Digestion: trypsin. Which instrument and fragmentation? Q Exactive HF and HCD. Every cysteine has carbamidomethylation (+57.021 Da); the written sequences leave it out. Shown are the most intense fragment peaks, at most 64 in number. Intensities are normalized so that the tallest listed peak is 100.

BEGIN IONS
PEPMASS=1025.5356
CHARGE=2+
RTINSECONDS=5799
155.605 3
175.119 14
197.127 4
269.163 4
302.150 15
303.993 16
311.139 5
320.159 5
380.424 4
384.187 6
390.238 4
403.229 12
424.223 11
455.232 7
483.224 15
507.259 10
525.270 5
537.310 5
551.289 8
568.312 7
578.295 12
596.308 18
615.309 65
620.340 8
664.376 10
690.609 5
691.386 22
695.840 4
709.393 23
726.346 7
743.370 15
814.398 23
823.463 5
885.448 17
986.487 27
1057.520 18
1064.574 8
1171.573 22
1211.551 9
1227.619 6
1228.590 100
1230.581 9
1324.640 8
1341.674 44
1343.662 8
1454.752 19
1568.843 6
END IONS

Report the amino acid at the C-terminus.
Arginine [R].

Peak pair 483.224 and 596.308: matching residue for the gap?
Difference 113.084, in line with leucine or isoleucine (L/I) (residue mass 113.084).

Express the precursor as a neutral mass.
Take the m/z, subtract 1.00728, multiply what remains by 2, and you get 2049.057 Da.

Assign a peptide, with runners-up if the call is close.
ATFYLLIGNATAAQPDLDR (prob. 0.99)

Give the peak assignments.
175.119 [y1] | 302.150 [b3-H2O] | 311.139 [int. FY] | 320.159 [b3] | 390.238 [int. YLL] | 403.229 [y3] | 424.223 [int. FYL] | 455.232 [a4] | 483.224 [b4] | 525.270 [int. TFYL] | 537.310 [int. FYLL] | 568.312 [a5] | 578.295 [b5-H2O] | 596.308 [b5] | 615.309 [y5] | 691.386 [b6-H2O] | 709.393 [b6] | 726.346 [y6-NH3] | 743.370 [y6] | 814.398 [y7] | 885.448 [y8] | 986.487 [y9] | 1057.520 [y10] | 1064.574 [b10] | 1171.573 [y11] | 1211.551 [y12-NH3] | 1228.590 [y12] | 1324.640 [y13-NH3] | 1341.674 [y13] | 1454.752 [y14]

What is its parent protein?
Mitochondrial import receptor subunit TOM70 (tomm70a, Q6PBY6), residues 306 to 324.

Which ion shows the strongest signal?
Assignment for m/z 1228.590: y12, i.e. the last 12 residues (GNATAAQPDLDR), charge 1+.

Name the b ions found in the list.
b3, b4, b5, b6 and b10.